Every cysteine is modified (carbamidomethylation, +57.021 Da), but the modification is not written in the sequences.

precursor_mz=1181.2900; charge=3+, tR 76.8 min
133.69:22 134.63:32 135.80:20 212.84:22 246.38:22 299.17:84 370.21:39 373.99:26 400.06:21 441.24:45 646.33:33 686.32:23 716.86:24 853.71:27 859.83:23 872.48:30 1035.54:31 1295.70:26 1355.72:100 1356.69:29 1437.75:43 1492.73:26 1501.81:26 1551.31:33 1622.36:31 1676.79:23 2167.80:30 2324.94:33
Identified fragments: 299.17 is b3 | 370.21 is b4 | 441.24 is b5 | 646.33 is y6 | 872.48 is y8 | 1035.54 is y9 | 1295.70 is y11 | 1355.72 is y23(2+) | 1551.31 is y26(2+) | 1622.36 is y28(2+)
Ranked matches:
#1 AVQAAVQ[Deamidated]YPYEVGIKKEEELFLYLLQSGQAR: uncertain, 40%

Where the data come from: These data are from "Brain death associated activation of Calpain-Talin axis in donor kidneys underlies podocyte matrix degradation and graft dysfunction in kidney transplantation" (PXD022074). Species: Homo sapiens. Peptides were generated by digestion with trypsin. The peptides were measured on Q Exactive HF.